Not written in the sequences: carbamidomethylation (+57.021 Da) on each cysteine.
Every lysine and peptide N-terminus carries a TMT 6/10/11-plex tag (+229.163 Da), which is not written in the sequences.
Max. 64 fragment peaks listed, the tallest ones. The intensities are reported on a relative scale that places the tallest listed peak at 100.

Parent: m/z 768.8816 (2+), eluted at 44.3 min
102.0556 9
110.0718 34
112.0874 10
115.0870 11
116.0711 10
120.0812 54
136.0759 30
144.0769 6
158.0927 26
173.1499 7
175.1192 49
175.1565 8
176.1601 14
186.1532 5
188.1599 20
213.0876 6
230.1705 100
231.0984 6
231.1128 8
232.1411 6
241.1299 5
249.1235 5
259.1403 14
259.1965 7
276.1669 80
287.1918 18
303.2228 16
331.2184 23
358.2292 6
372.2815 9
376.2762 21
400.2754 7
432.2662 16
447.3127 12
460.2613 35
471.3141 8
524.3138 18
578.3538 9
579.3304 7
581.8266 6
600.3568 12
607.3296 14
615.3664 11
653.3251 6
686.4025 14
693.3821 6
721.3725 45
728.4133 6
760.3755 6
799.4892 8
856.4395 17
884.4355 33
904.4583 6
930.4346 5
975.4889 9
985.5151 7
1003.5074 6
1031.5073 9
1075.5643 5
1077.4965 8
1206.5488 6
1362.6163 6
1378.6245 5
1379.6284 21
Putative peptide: TEFNYFTETR
Conf.: 99%
Alternatives: none close
Precursor error: +1.8 ppm
From protein: Protein prune homolog 2 (Prune2, Q52KR3)
Fragment matches: 102.0556 -> Imm-E, 112.0874 -> Imm-R-NH3, 120.0812 -> Imm-F, 136.0759 -> Imm-Y, 158.0927 -> y1-NH3, 175.1192 -> y1, 213.0876 -> int(TE-H2O), 230.1705 -> intact tag, 231.0984 -> int(TE), 231.1128 -> int(FT-H2O), 249.1235 -> int(FT), 259.1403 -> y2-NH3, 276.1669 -> y2, 303.2228 -> a1, 331.2184 -> b1, 432.2662 -> a2, 460.2613 -> b2, 579.3304 -> a3, 607.3296 -> b3, 653.3251 -> y5, 693.3821 -> a4, 721.3725 -> b4, 856.4395 -> a5, 884.4355 -> b5, 930.4346 -> y7, 1003.5074 -> a6, 1031.5073 -> b6, 1077.4965 -> y8, 1206.5488 -> y9

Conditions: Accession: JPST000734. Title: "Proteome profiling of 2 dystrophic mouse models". Source organism: Mus musculus. Recorded for this sample: strain: C57BL/6 background; material: tibialis anterior muscle; health: mixed: healthy and Duchenne muscular dystrophy models; multiplexed genotypes: wild type, mdx, mdx52 (3 mice each); fraction: IEF fraction 45. The digesting enzyme was trypsin. Spectra from Q Exactive, fragmentation method HCD.